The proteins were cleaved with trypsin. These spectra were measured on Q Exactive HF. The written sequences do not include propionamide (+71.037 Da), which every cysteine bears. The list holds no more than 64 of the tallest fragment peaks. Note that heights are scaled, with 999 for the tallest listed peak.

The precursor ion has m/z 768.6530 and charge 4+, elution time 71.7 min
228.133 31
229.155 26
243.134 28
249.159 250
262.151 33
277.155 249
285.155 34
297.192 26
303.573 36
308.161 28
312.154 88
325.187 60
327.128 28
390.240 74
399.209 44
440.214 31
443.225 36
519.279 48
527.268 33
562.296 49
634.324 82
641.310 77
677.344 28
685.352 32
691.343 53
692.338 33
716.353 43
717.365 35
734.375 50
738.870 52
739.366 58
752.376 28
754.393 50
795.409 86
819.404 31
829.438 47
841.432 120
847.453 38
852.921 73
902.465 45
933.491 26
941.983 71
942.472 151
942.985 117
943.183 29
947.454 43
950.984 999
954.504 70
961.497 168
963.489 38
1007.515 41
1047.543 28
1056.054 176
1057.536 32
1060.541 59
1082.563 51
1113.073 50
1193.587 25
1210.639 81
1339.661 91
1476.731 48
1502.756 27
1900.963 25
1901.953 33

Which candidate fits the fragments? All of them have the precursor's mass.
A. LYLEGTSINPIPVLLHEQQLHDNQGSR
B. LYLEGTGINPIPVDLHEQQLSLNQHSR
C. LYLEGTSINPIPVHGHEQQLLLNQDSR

B

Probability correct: 99%
Peak labels:
950.98  y16++
249.16  a2
277.16  b2
1056.05  y18++
961.50  b9
942.47  y16-NH3++
841.43  y7
1339.66  y11
312.15  y5-H2O++
795.41  y13++
634.32  y16+++
1210.64  y10
641.31  y5
390.24  b3
852.92  y14++
941.98  y16-H2O++
954.50  y8
325.19  int INP
739.37  y12++ isotope
691.34  int PVDLHE
738.87  y12++
1082.56  y9
734.38  b7
1113.07  y19++
754.39  y6
562.30  int PVDLH
1476.73  y12
519.28  b4
829.44  b8-H2O
902.47  y15++
399.21  y3
716.35  b7-H2O
1007.52  y17++
847.45  b8
443.23  int SLNQ
285.16  int GIN
262.15  y2
1901.95  y16 isotope
527.27  y4
228.13  int IN
243.13  int LE
677.34  b6
1047.54  y18-NH3++
1900.96  y16
1193.59  y10-NH3